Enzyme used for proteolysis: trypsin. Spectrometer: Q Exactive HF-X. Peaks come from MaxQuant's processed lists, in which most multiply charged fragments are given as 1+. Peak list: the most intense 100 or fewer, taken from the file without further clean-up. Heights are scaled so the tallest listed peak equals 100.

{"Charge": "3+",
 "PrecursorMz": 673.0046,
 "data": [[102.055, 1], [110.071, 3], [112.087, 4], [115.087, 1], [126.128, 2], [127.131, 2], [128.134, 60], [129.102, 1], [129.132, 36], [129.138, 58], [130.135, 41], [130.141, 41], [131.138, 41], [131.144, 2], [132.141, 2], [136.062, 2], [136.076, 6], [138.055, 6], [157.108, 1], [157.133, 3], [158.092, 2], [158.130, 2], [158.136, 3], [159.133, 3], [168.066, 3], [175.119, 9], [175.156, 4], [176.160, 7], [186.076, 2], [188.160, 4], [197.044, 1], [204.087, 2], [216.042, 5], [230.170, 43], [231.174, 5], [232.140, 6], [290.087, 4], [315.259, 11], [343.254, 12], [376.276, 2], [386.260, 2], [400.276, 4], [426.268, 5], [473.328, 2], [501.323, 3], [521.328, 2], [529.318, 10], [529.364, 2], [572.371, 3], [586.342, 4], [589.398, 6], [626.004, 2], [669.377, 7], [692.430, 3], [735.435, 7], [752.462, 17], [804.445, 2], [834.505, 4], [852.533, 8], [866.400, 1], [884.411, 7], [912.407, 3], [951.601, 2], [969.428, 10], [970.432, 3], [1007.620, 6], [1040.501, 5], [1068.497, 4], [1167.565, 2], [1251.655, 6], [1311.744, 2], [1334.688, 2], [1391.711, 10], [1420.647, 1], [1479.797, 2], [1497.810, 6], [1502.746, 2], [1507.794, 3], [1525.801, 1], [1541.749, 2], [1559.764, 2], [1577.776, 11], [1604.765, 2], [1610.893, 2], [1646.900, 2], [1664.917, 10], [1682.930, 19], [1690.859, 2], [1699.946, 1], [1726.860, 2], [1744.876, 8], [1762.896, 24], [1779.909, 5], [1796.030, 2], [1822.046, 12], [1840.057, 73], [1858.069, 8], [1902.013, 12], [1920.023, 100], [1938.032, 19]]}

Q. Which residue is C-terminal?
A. Arginine, symbol R.

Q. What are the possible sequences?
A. [TMT6plex]-IGEGT[Phospho]Y[Phospho]GVVYK[TMT6plex]GR, probability 0.99

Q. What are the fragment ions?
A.
175.119 → y1
232.140 → y2
589.398 → y3
752.462 → y4
426.268 → y5^2
1007.620 → y7
343.254 → b1
400.276 → b2
529.318 → b3
586.342 → b4
157.108 → y1-H2O
158.092 → y1-NH3
572.371 → y3-NH3
735.435 → y4-NH3
834.505 → y5-NH3
669.377 → b5-H3PO4
912.407 → b6-H3PO4
969.428 → b7-H3PO4
1068.497 → b8-H3PO4
1167.565 → b9-H3PO4
315.259 → a1
501.323 → a3
102.055 → imm(E)
112.087 → imm(R-NH3)
136.076 → imm(Y)
216.042 → imm(Y(ph))
230.170 → tag ion
126.128 → reporter ion
127.131 → reporter ion
128.134 → reporter ion
129.132 → reporter ion
129.138 → reporter ion
130.135 → reporter ion
130.141 → reporter ion
131.138 → reporter ion
131.144 → reporter ion
132.141 → reporter ion 13C
231.174 → tag ion 13C
970.432 → b7-H3PO4 13C

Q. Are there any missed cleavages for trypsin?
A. 1: after K11.

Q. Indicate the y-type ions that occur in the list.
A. y1, y2, y3, y4, y5 and y7.